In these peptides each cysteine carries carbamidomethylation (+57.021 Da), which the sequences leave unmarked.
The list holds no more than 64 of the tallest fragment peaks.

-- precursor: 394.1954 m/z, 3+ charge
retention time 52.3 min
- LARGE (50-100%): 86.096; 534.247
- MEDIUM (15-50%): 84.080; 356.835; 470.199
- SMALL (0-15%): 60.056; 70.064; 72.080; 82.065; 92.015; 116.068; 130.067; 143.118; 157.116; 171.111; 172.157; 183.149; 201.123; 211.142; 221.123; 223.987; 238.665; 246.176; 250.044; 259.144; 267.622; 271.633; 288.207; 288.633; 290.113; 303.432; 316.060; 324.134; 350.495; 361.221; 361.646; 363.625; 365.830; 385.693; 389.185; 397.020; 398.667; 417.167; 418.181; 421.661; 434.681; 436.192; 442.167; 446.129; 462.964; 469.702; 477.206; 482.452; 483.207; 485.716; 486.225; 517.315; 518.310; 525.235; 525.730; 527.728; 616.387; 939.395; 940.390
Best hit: no reliable match
Measured neutral mass: 1179.564 Da

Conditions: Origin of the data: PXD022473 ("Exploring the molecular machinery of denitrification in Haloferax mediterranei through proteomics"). The material is from Haloferax mediterranei ATCC 33500. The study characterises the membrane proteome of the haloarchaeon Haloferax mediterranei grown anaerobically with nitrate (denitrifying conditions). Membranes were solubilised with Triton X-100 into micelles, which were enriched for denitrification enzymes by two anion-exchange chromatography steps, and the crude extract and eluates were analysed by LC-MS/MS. The proteins had been digested by trypsin. Fragmentation = CID.